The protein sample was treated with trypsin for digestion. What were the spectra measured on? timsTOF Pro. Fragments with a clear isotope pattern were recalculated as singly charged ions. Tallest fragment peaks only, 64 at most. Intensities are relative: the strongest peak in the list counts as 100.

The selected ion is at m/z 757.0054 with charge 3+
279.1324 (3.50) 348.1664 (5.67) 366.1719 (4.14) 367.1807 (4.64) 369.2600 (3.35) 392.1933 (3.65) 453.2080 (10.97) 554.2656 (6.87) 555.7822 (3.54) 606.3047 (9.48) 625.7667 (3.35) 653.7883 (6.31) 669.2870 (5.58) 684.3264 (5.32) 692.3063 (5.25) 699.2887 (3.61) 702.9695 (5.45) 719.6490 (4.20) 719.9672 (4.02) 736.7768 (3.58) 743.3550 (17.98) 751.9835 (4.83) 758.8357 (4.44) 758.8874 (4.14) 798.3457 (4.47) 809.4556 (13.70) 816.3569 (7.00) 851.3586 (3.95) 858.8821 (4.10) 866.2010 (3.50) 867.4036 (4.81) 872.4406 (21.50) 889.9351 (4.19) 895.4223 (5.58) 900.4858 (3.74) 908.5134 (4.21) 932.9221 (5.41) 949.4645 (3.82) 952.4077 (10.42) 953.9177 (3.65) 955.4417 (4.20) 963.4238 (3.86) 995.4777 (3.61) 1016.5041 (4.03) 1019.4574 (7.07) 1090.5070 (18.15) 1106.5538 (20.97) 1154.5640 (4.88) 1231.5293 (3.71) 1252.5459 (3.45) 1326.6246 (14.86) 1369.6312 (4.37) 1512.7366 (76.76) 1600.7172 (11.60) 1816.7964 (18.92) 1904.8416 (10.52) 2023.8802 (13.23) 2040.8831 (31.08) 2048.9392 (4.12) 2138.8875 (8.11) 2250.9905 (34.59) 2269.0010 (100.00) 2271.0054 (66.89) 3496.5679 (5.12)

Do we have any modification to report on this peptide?
None to report.

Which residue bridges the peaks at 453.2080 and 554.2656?
They sit 101.0576 apart, and that matches threonine (T) (residue mass 101.0477).

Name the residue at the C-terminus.
Y (tyrosine).

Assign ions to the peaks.
279.1324 (y2 +PY) | 606.3047 (y5 +NGR) | 743.3550 (y6 +H) | 1019.4574 (y8 +FE) | 1090.5070 (y9 +A) | 653.7883 (y11++ +SE) | 1600.7172 (y13 +FF) | 1816.7964 (y15 +TD) | 952.4077 (y16++ +S) | 2040.8831 (y17 +H) | 366.1719 (b3 +LDH) | 453.2080 (b4 +S) | 554.2656 (b5 +T) | 669.2870 (b6 +D) | 816.3569 (b7 +F) | 963.4238 (b8 +F) | 625.7667 (b11++ +SEA) | 2023.8802 (y17-NH3) | 2138.8875 (y18-NH3) | 348.1664 (b3-H2O) | 798.3457 (b7-H2O) | 2269.0010 (parent)

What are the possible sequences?
LDHSTDFFSEAFEHNGRPY (prob. 99%)

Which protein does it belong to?
1,4-alpha-glucan-branching enzyme (GBE1, Q04446), residues 663 to 681.

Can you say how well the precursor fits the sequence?
Calculation gives m/z 757.0030, hence an error of +3.2 ppm.